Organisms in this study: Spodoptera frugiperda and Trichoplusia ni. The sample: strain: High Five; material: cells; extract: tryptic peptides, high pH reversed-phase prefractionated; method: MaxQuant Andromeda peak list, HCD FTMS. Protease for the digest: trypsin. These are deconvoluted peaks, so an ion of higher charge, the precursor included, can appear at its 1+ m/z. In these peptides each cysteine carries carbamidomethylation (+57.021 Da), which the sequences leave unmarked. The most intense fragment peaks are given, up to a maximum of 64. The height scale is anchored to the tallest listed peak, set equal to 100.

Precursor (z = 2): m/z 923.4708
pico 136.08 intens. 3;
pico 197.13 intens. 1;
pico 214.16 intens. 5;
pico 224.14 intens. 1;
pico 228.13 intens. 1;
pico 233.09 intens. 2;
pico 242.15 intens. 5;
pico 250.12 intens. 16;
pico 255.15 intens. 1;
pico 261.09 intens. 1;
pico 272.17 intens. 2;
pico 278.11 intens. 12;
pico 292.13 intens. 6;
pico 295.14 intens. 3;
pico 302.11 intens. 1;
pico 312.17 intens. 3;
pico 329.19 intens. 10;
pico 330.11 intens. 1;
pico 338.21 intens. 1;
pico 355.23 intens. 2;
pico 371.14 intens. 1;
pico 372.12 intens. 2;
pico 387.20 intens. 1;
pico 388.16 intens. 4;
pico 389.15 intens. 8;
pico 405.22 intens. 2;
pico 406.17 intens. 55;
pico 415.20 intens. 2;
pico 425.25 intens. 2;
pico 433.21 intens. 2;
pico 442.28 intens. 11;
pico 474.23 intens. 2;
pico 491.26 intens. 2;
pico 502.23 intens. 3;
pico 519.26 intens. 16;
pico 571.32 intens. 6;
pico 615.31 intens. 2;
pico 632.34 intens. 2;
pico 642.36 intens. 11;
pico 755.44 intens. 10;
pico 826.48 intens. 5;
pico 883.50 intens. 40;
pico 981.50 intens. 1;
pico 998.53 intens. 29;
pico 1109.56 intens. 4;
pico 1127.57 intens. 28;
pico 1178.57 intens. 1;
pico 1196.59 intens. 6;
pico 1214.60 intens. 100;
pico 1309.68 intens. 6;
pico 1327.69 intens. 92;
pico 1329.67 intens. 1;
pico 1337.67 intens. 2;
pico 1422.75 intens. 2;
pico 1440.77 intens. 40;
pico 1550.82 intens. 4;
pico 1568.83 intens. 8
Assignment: NYQILSEDGALAEIGPR
Estimated confidence: 0.99
Could also be: nothing close
Elemental formula: C80H128N22O28
Theoretical neutral mass: 1844.9268 Da
Precursor mass error: +0.1 ppm
Neutral mass: 1844.927 Da
Stretches of unproven order: N1-Y2, P16-R17
Peak identities:
mz,ion
136.08,immonium Y
214.16,int QI-CO
242.15,int QI
250.12,a2
255.15,y2-NH3
261.09,b2-NH3
272.17,y2
278.11,b2
292.13,int YQ
312.17,y3-NH3
329.19,y3
355.23,int QIL
388.16,b3-H2O
389.15,b3-NH3
405.22,int YQI
406.17,b3
425.25,y4-NH3
442.28,y4
491.26,a4
502.23,b4-NH3
519.26,b4
571.32,y5
615.31,b5-NH3
632.34,b5
642.36,y6
755.44,y7
826.48,y8
883.50,y9
981.50,y10-NH3
998.53,y10
1109.56,y11-H2O
1127.57,y11
1196.59,y12-H2O
1214.60,y12
1309.68,y13-H2O
1327.69,y13
1422.75,y14-H2O
1440.77,y14
1550.82,y15-H2O
1568.83,y15